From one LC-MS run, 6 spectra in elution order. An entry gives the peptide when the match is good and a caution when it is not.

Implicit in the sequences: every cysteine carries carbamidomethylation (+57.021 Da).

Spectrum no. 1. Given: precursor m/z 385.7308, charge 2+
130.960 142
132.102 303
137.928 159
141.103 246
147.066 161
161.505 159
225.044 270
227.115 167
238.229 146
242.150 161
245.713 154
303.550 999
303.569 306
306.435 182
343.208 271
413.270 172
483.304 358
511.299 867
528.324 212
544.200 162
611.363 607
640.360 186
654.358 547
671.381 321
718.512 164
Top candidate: VSRPAQL
ID confidence: 0.95
Other possibilities: n/a
Modified residues: none
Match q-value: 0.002
Species: Equus caballus
Observed mass: 769.447 Da
Residues whose order the peaks leave open: S2-R3, P4-A5
Peak assignments: 132.102 y1 | 671.381 y6 | 343.208 b3 | 511.299 b5 | 242.150 y2-H2O | 654.358 y6-NH3 | 483.304 a5

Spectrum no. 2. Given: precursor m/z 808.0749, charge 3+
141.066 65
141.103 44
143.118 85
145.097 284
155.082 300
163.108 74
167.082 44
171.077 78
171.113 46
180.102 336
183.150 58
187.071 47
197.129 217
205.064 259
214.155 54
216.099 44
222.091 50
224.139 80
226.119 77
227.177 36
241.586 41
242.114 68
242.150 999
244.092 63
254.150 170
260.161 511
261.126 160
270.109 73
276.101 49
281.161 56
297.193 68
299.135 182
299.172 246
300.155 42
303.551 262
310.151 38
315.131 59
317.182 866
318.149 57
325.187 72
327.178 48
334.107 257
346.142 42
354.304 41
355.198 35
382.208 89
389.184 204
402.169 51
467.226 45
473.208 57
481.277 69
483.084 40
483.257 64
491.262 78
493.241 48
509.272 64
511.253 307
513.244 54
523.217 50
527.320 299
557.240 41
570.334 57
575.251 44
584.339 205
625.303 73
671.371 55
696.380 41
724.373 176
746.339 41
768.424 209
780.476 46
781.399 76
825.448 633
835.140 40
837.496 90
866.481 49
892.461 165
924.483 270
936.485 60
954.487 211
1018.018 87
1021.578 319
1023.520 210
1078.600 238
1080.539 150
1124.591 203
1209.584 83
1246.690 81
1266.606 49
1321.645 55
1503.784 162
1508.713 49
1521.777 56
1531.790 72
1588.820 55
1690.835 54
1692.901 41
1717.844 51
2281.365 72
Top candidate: AGLM(+15.99)GEP(+15.99)GRP(+15.99)GQVGLEGPSGPIGP(+15.99)K
ID confidence: 0.70
Other possibilities: n/a
Observed mass: 2421.203 Da
Peak assignments: 260.161 y2 | 317.182 y3 | 527.320 y5 | 584.339 y6 | 671.371 y7 | 768.424 y8 | 825.448 y9 | 954.487 y10 | 1124.591 y12 | 1521.777 y16 | 924.483 y19^2 | 242.150 b3 | 389.184 b4 | 575.251 b6 | 299.172 y3-H2O | 300.155 y3-NH3 | 936.485 y10-H2O | 1503.784 y16-H2O | 224.139 b3-H2O | 325.187 b4-CH4SO | 382.208 b5-CH4SO | 511.253 b6-CH4SO | 557.240 b6-H2O | 214.155 a3 | 143.118 GL-CO internal | 155.082 GP internal | 171.077 P(+15.99)G internal | 171.113 GL internal | 187.071 GE internal | 205.064 M(+15.99)G internal | 242.114 GPS internal | 261.126 LM(+15.99) internal | 299.135 P(+15.99)GQ internal | 318.149 GLM(+15.99) internal | 327.178 P(+15.99)GR internal | 334.107 M(+15.99)GE internal | 355.198 SGPI internal | 509.272 PSGPIG internal | 625.303 P(+15.99)GRP(+15.99)GQ internal

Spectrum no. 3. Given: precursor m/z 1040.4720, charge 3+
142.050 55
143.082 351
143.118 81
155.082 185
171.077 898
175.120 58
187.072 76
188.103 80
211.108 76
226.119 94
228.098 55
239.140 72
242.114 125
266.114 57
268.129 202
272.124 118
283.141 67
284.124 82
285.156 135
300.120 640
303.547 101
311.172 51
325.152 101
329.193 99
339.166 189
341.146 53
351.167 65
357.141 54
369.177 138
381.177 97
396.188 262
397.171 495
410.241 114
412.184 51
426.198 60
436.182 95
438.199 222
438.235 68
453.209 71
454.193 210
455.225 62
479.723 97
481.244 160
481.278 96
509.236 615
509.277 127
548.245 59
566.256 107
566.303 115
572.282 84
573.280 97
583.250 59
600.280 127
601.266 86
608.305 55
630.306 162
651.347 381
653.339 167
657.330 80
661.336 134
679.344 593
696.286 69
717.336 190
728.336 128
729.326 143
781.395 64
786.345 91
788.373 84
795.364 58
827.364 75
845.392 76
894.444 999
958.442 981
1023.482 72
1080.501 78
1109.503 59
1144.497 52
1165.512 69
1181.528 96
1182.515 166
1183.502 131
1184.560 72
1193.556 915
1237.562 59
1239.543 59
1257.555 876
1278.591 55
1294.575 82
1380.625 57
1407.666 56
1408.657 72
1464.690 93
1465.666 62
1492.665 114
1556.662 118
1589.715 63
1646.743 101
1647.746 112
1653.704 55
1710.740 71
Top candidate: unassigned
Observed mass: 3118.394 Da

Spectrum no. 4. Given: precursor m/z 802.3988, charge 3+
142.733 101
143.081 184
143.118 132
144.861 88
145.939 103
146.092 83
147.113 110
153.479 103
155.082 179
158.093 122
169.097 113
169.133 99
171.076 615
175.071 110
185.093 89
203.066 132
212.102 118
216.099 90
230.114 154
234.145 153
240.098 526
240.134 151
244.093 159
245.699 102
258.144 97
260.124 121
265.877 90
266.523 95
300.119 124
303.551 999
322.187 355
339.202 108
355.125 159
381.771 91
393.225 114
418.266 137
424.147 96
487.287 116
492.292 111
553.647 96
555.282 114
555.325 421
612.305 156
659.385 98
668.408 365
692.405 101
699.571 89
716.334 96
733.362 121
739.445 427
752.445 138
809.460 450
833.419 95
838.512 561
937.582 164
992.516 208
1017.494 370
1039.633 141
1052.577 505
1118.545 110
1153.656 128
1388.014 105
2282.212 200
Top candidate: Q(+0.98)QNSQGGFSSTQDTVVALHALSK picked at isotope +1
ID confidence: 0.60
Other possibilities: QQNSQ(+0.98)GGFSSTQDTVVALHALSK picked at isotope +1 (prob. 0.20)
Observed mass: 2404.175 Da (M+1 peak)
Peak assignments, assuming the first: 147.113 y1 | 234.145 y2 | 418.266 y4 | 555.325 y5 | 668.408 y6 | 739.445 y7 | 838.512 y8 | 937.582 y9 | 1153.656 y11 | 240.098 b2-H2O | 355.125 b3-NH3 | 230.114 a2 | 322.187 ALH internal | 393.225 ALHA internal

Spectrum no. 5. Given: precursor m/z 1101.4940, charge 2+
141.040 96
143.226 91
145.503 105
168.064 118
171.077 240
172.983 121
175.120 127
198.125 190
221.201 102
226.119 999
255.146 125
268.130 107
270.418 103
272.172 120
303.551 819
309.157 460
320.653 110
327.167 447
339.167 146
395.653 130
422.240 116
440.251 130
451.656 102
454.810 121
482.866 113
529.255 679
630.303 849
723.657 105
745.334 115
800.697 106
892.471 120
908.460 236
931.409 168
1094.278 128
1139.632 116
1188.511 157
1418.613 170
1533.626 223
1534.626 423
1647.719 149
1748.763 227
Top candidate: no confident match
Observed mass: 2200.973 Da

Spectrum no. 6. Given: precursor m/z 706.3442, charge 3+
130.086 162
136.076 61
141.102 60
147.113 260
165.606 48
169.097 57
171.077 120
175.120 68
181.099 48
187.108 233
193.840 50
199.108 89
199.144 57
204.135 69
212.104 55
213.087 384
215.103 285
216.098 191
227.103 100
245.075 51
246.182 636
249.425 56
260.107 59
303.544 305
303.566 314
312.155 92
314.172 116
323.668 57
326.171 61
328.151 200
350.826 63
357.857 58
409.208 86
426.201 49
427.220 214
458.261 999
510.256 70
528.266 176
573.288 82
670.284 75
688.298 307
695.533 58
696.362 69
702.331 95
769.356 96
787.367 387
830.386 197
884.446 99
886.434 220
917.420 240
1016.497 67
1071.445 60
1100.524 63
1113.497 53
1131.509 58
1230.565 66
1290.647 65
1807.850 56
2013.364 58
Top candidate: TPEVTCVVVDVSQEN(+0.98)PDVK picked at isotope +1
ID confidence: 0.90
Other possibilities: n/a
Modified residues: deamidation on N15
Observed mass: 2116.011 Da (M+1 peak)
Residues whose order the peaks leave open: T1-P2, P16-D17
Peak assignments: 147.113 y1 | 246.182 y2 | 458.261 y4 | 573.288 y5 | 702.331 y6 | 830.386 y7 | 917.420 y8 | 1016.497 y9 | 1131.509 y10 | 199.108 b2 | 328.151 b3 | 427.220 b4 | 528.266 b5 | 688.298 b6 | 787.367 b7 | 886.434 b8 | 1100.524 b10 | 130.086 y1-NH3 | 1113.497 y10-H2O | 181.099 b2-H2O | 409.208 b4-H2O | 510.256 b5-H2O | 670.284 b6-H2O | 769.356 b7-H2O | 169.097 VS-H2O internal | 187.108 VS internal | 199.144 VV internal | 213.087 N(+0.98)P internal | 215.103 VD internal | 216.098 SQ internal | 227.103 PE internal | 245.075 EN(+0.98) internal | 260.107 CV internal | 312.155 PDV internal | 314.172 VVD internal | 326.171 PEV internal

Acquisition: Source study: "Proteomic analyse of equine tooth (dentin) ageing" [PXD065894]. Origin (species): Equus caballus. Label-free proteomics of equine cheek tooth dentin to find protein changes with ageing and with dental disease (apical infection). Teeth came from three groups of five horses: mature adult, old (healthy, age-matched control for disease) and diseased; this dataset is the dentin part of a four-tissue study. Recorded for this sample: material: dentin. The proteins were cleaved with trypsin. The instrument used was Q Exactive HF.